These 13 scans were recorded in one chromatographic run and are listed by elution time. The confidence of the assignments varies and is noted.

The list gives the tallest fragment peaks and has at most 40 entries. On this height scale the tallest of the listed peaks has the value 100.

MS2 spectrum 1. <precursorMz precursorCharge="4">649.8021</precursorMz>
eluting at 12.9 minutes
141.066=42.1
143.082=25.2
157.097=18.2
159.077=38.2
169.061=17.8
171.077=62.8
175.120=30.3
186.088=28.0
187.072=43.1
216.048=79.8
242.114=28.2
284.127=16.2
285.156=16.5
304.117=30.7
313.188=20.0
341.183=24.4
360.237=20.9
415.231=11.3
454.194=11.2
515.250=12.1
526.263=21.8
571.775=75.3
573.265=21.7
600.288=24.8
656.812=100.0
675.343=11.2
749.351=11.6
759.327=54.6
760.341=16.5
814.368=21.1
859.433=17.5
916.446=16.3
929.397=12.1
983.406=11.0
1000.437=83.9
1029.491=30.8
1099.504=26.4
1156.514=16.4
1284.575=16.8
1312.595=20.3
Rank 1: GESGNKGEP[+15.9949]GAVGQP[+15.9949]GP[+15.9949]P[+15.9949]GPSGEEGKR
Confidence: more likely than not, 75%
Also possible: something unlisted (less likely, 25%)
Precursor neutral mass: 2595.179 Da
What each peak is: y(1) (175.120); y(3) (360.237); y(6) (675.343); y(8) (859.433); y(9) (916.446); y(10) (1029.491); y(10) 2+ (515.250); y(11) 2+ (571.775); y(12) 2+ (600.288); y(13) (1312.595); y(13) 2+ (656.812); y(15) 2+ (749.351); b(2) (187.072); b(6) (573.265); b(8) (759.327); b(10) (929.397); b(11) (1000.437); b(12) (1099.504); b(13) (1156.514); b(14) (1284.575); b(2)-H2O (169.061); b(11)-NH3 (983.406); a(2) (159.077); internal-P[+15.9949]G-CO (143.082); internal-VG (157.097); internal-P[+15.9949]G (171.077); internal-GQ (186.088); internal-QP[+15.9949] (242.114); internal-P[+15.9949]GP[+15.9949] (284.127); internal-VGQ (285.156); internal-P[+15.9949]GAV (341.183); internal-P[+15.9949]GP[+15.9949]P[+15.9949]G (454.194); internal-P[+15.9949]GAVGQ (526.263)

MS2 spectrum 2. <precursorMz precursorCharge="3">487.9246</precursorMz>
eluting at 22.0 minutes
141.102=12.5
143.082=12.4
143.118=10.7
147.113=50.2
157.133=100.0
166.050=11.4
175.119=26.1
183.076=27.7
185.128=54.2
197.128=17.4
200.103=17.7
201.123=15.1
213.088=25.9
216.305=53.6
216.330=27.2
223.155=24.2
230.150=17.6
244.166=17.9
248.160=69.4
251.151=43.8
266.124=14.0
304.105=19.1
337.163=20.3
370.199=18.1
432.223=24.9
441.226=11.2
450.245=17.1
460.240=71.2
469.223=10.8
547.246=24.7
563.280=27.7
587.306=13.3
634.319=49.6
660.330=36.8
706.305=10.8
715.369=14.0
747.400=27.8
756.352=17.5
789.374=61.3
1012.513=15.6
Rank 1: AQHLHQLAAD[-18.0106]TFK
Confidence: about even, 45%
Also possible: AQHLHQLAADT[-18.0106]FK (about even, 45%); something unlisted (less likely, 10%)
Precursor neutral mass: 1460.752 Da
What each peak is under the best match: y(1) (147.113); y(5) (563.280); y(6) (634.319); y(7) (747.400); y(9) (1012.513); b(2) (200.103); b(3) (337.163); b(4) (450.245); b(5) (587.306); b(6) (715.369); b(2)-NH3 (183.076)

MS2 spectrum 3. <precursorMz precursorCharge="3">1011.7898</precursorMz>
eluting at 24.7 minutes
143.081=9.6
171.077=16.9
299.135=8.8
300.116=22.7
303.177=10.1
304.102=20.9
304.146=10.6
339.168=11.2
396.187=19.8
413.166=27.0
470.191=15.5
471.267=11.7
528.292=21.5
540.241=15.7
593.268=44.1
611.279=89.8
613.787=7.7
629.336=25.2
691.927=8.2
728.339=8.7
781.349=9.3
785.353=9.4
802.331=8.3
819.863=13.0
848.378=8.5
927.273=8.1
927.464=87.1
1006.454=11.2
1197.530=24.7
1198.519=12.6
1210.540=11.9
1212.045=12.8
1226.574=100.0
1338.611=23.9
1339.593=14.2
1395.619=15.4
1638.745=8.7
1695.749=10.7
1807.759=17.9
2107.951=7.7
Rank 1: GPP[+15.9949]GASGAP[+15.9949]GPQGFQGP[+15.9949]P[+15.9949]GEP[+15.9949]GEP[+15.9949]GQTGPAGAR
Confidence: less likely, 25%
Also possible: GP[+15.9949]PGASGAP[+15.9949]GPQGFQGP[+15.9949]P[+15.9949]GEP[+15.9949]GEP[+15.9949]GQTGPAGAR (less likely, 10%); something unlisted (more likely than not, 65%)
Precursor neutral mass: 3032.348 Da
What each peak is under the best match: y(3) (303.177); y(5) (471.267); y(6) (528.292); y(7) (629.336); y(10) (927.464); y(13) (1226.574); y(13) 2+ (613.787); y(17) (1638.745); y(17) 2+ (819.863); y(18) (1695.749); y(18) 2+ (848.378); y(25) 2+ (1212.045); b(5) (396.187); b(7) (540.241); b(8) (611.279); b(10) (781.349); b(12) (1006.454); b(14) (1210.540); b(15) (1338.611); b(16) (1395.619); b(20) (1807.759); b(8)-H2O (593.268); internal-P[+15.9949]G-CO (143.081); internal-P[+15.9949]G (171.077); internal-QGP[+15.9949] (299.135); internal-P[+15.9949]GE (300.116); internal-PP[+15.9949]GA (339.168); internal-P[+15.9949]P[+15.9949]GE (413.166)

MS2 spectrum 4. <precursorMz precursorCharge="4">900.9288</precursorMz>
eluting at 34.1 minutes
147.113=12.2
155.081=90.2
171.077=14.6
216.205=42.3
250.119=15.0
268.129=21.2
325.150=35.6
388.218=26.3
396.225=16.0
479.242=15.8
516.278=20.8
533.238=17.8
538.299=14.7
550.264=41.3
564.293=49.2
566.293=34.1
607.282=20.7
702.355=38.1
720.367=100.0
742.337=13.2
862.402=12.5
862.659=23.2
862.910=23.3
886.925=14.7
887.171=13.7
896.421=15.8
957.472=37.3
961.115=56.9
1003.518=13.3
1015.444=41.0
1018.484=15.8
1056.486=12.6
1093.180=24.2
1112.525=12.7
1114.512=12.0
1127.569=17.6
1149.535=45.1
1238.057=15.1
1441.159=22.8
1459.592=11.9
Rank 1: GPP[+15.9949]GPQGLP[+15.9949]GLAGTAGEP[+15.9949]GRDGNP[+15.9949]GSDGLP[+15.9949]GRDGAP[+15.9949]GAK
Confidence: less likely, 35%
Also possible: something unlisted (more likely than not, 65%)
Precursor neutral mass: 3599.686 Da
What each peak is: y(1) (147.113); y(4) (388.218); y(6) (516.278); y(10) (957.472); y(10) 2+ (479.242); y(12) (1127.569); y(12) 2+ (564.293); y(22) 2+ (1056.486); y(31) 2+ (1441.159); y(31) 3+ (961.115); b(2) (155.081); b(3) (268.129); b(4) (325.150); b(6) (550.264); b(7) (607.282); b(8) (720.367); b(11) (1003.518); b(3)-H2O (250.119); b(6)-NH3 (533.238); b(8)-H2O (702.355); p-H2O 4+ (896.421); internal-P[+15.9949]G (171.077); internal-PQGL (396.225); internal-P[+15.9949]GPQGL (566.293)

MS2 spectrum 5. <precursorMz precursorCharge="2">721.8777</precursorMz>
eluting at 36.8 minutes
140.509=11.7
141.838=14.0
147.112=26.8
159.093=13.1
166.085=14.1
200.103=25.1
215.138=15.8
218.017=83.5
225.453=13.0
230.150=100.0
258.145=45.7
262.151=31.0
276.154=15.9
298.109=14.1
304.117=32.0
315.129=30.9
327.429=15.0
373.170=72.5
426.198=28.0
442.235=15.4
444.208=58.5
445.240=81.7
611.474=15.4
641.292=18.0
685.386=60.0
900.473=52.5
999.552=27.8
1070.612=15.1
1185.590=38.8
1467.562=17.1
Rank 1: [+57.0215]-SLDAVSQPAQELK
Confidence: about even, 45%
Also possible: something unlisted (about even, 55%)
Precursor neutral mass: 1441.741 Da
What each peak is: y(1) (147.112); y(6) (685.386); y(8) (900.473); y(9) (999.552); b(2) (258.145); b(3) (373.170); b(4) (444.208); y(8)-NH3 2+ (442.235); b(4)-H2O (426.198); a(2) (230.150); internal-AQ (200.103)

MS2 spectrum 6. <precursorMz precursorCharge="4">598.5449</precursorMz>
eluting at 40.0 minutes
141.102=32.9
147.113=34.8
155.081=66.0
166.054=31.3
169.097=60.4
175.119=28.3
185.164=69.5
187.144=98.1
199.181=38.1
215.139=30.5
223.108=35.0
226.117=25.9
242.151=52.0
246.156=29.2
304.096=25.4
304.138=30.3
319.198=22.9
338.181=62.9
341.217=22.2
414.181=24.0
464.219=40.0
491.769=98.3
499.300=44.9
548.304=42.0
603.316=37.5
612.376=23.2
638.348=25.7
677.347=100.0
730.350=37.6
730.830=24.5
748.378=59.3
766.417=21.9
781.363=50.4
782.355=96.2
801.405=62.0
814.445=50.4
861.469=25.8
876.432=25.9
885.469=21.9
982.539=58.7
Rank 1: EAFTVHLKPDEN[+0.9840]M[+15.9949]IAETQATK isolated at M+1
Confidence: highly likely, 85%
Also possible: something unlisted (less likely, 15%)
Chemical formula: C103H164N26O37S | Calculated mass: 2389.1471 Da | Taxon: Bos taurus | Precursor neutral mass: 2390.150 Da (M+1 peak)
What each peak is: y(1) (147.113); y(3) (319.198); y(5) (548.304); y(6) (677.347); y(7) (748.378); y(8) (861.469)

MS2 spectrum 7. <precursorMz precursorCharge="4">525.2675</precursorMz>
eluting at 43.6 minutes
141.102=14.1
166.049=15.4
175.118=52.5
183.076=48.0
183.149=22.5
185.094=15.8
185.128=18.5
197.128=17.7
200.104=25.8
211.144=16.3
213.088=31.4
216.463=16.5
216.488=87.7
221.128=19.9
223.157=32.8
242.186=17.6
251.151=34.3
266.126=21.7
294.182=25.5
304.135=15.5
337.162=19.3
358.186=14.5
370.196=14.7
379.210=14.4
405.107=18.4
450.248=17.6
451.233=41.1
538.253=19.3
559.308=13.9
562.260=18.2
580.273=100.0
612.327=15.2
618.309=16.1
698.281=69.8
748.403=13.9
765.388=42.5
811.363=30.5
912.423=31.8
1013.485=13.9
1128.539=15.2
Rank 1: AQHLHQLAADTFK[+57.0215]EFER
Confidence: more likely than not, 75%
Also possible: something unlisted (less likely, 25%)
Precursor neutral mass: 2097.041 Da
What each peak is: y(1) (175.118); y(3) (451.233); y(4) (580.273); y(5) (765.388); y(8) (1128.539); b(2) (200.104); b(3) (337.162); b(4) (450.248); b(6) 2+ (358.186); y(4)-H2O (562.260); b(2)-NH3 (183.076); internal-QHL (379.210)

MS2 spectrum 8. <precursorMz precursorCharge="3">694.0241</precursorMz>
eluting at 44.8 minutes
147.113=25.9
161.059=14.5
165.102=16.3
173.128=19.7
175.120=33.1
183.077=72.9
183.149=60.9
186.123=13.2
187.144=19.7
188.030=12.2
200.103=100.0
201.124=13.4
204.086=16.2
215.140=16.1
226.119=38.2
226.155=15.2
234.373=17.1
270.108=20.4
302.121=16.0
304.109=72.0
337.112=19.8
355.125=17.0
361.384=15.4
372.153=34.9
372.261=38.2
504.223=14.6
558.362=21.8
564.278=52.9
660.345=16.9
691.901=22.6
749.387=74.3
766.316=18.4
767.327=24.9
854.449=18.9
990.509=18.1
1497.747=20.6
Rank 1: AQGDPIPGPQESPKIPYER isolated at M+1
Confidence: highly likely, 90%
Chemical formula: C92H143N25O30 | Calculated mass: 2078.0433 Da | Taxon: Bos taurus | Precursor neutral mass: 2079.050 Da (M+1 peak)
What each peak is: y(1) (175.120); y(4) (564.278); y(13) (1497.747); y(13) 2+ (749.387); y(15) 2+ (854.449); b(2) (200.103); b(4) (372.153); y(5)-NH3 (660.345); b(2)-NH3 (183.077); b(4)-NH3 (355.125); internal-PQ (226.119); internal-PK (226.155); internal-GDP (270.108)

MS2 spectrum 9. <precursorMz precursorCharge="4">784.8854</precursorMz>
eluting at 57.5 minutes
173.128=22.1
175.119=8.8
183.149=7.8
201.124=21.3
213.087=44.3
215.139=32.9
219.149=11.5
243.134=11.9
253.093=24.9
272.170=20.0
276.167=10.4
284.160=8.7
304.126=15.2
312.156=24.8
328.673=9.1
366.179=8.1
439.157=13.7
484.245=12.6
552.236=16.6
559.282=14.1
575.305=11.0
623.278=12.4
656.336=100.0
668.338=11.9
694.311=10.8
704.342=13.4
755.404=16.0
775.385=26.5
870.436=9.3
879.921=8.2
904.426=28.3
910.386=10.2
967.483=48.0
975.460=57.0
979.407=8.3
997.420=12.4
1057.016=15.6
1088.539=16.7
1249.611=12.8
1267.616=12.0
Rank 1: EN[+0.9840]GHIAASESPEELRPPGPSLPDVPGTEPR
Confidence: highly likely, 85%
Also possible: something unlisted (less likely, 15%)
Chemical formula: C134H210N38O49 | Calculated mass: 3135.5109 Da | Taxon: Bos taurus | Precursor neutral mass: 3135.512 Da
What each peak is: y(1) (175.119); y(2) (272.170); y(5) (559.282); y(6) (656.336); y(6) 2+ (328.673); y(7) (755.404); y(8) (870.436); y(9) (967.483); y(9) 2+ (484.245); b(4) (439.157); b(5) (552.236); b(6) (623.278); b(7) (694.311); b(9) (910.386); b(10) (997.420); b(10)-H2O (979.407); internal-SL-CO (173.128); internal-SL (201.124); internal-PD (213.087); internal-EL-CO (215.139); internal-EL (243.134); internal-PDV (312.156)

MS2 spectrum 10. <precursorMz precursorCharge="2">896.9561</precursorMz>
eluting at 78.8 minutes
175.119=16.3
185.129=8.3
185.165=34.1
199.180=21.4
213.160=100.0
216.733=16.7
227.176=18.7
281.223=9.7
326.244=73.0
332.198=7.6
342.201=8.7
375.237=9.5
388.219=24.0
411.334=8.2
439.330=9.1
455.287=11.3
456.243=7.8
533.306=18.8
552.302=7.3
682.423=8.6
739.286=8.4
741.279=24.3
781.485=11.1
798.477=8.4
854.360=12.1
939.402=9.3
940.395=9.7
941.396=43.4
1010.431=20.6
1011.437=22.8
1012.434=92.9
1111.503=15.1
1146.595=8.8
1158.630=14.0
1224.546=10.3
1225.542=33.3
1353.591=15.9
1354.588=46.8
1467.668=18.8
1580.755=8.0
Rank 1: no reliable match
Precursor neutral mass: 1791.898 Da

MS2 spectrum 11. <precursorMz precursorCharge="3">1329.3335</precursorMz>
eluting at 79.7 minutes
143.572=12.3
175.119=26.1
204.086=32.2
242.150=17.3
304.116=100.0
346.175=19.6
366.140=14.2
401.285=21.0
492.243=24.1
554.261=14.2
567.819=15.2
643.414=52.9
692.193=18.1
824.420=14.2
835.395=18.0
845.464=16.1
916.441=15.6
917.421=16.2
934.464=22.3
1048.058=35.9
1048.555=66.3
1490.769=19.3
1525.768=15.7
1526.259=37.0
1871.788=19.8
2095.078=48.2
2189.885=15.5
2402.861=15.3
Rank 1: YSIQNTQVAFC[+57.0215]FSETIPAPTGKNEAQQKSDLELLR isolated at M+2
Confidence: about even, 60%
Also possible: something unlisted (about even, 40%)
Precursor neutral mass: 3984.979 Da (M+2 peak)
What each peak is: y(1) (175.119); y(3) (401.285); y(5) (643.414); y(7) (845.464); y(19) (2095.078); y(19) 2+ (1048.058); y(27) 2+ (1525.768); b(4) (492.243); b(7) (835.395); b(8) (934.464); b(3)-H2O (346.175); b(8)-H2O (916.441); b(8)-NH3 (917.421); internal-IQ (242.150); y(19) 2+ M+1 (1048.555); y(27) 2+ M+1 (1526.259)

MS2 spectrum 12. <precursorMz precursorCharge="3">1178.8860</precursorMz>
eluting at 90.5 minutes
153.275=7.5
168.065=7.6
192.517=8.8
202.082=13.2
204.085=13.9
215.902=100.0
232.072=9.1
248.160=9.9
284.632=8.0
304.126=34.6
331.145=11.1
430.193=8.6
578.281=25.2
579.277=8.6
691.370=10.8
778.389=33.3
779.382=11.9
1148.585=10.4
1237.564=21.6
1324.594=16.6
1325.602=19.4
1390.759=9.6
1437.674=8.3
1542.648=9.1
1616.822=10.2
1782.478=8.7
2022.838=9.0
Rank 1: SNLDPSNVDSLFYAAQSSQALSGC[+57.0215]EISISNETK isolated at M+2
Confidence: highly likely, 90%
Chemical formula: C148H234N40O58S | Calculated mass: 3531.6311 Da | Taxon: Bos taurus | Precursor neutral mass: 3533.636 Da (M+2 peak)
What each peak is: y(2) (248.160); y(5) (578.281); y(6) (691.370); y(7) (778.389); y(11) (1237.564); y(12) (1324.594); y(13) (1437.674); b(2) (202.082); b(4) (430.193); y(12) M+1 (1325.602)

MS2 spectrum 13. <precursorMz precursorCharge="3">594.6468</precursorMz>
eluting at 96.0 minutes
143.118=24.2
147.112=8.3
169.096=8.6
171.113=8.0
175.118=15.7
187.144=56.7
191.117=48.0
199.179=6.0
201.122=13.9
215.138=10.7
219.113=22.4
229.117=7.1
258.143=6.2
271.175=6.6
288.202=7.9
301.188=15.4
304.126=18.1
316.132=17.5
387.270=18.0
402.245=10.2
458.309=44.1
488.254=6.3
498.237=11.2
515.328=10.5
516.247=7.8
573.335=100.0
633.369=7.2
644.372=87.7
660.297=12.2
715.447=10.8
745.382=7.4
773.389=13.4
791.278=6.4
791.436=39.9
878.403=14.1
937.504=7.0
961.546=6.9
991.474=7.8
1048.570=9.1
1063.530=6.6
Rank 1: AFPAM[+15.9949]SLSGLFAN[+0.9840]AVLR
Confidence: about even, 60%
Also possible: AFP[+15.9949]AMSLSGLFAN[+0.9840]AVLR (less likely, 35%)
Precursor neutral mass: 1780.919 Da
What each peak is under the best match: y(1) (175.118); y(2) (288.202); y(3) (387.270); y(4) (458.309); y(5) (573.335); y(6) (644.372); y(7) (791.436); y(9) (961.546); y(10) (1048.570); b(2) (219.113); b(9) (878.403); b(10) (991.474); y(2)-NH3 (271.175); a(2) (191.117); internal-GL-CO (143.118); internal-PA (169.096); internal-GL (171.113); internal-SL (201.122); internal-LSG (258.143); internal-PAM[+15.9949] (316.132); internal-PAM[+15.9949]SL (516.247)

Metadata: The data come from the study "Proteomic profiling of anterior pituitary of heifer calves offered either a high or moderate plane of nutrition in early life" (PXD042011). The sample comes from Bos taurus. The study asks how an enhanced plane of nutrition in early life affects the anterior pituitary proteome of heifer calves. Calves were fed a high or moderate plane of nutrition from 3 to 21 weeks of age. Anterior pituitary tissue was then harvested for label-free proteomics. Conditions of this sample: material: anterior pituitary; time: 21 weeks of age. Protein digestion was performed with trypsin. Mass spectrometer: Q Exactive HF. Fragmentation method: HCD.